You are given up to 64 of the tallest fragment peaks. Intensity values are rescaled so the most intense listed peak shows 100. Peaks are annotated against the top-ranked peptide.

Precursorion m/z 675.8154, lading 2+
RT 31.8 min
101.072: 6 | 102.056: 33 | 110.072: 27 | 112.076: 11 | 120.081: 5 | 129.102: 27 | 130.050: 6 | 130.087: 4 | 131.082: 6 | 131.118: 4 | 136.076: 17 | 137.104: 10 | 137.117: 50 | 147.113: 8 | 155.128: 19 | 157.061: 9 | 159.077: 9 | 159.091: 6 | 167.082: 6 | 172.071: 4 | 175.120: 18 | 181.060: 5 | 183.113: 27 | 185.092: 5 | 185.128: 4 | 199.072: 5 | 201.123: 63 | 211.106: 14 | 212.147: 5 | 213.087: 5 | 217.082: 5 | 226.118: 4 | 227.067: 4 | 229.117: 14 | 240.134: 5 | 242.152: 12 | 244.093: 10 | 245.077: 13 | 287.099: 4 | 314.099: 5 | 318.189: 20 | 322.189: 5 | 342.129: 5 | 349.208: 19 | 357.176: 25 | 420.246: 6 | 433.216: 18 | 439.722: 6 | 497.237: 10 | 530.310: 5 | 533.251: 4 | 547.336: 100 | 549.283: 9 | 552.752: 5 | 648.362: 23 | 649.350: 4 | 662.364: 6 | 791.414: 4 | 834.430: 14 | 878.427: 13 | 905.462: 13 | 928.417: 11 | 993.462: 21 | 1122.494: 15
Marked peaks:
175.120 → y1 +R
322.189 → y2 +F
547.336 → y4 +PK
662.364 → y5 +D
791.414 → y6 +E
878.427 → y7 +S
439.722 → y7++
993.462 → y8 +N[Deamidated]
497.237 → y8++
1122.494 → y9 +E
229.117 → b2 +EV
530.310 → y4-NH3
552.752 → y9-H2O++
211.106 → b2-H2O
102.056 → a1
201.123 → a2
342.129 → int EDP
120.081 → Imm-F
Likeliest peptide: EVEN[Deamidated]SEDPKFR (99%)
Mods: deamidation on N4
Monoisotopic mass: 1349.6099 Da
From protein: Vinculin (VCL, P18206)
Organism: Homo sapiens
Measured neutral mass: 1349.616 Da
Residues whose order the peaks leave open: E1-V2, P8-K9

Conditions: The sample was prepared from Homo sapiens. Conditions of this sample: material: breast tumour tissue (FFPE) spiked with super-SILAC mix. The peptides come from proteins digested with trypsin. The fragments were produced by HCD.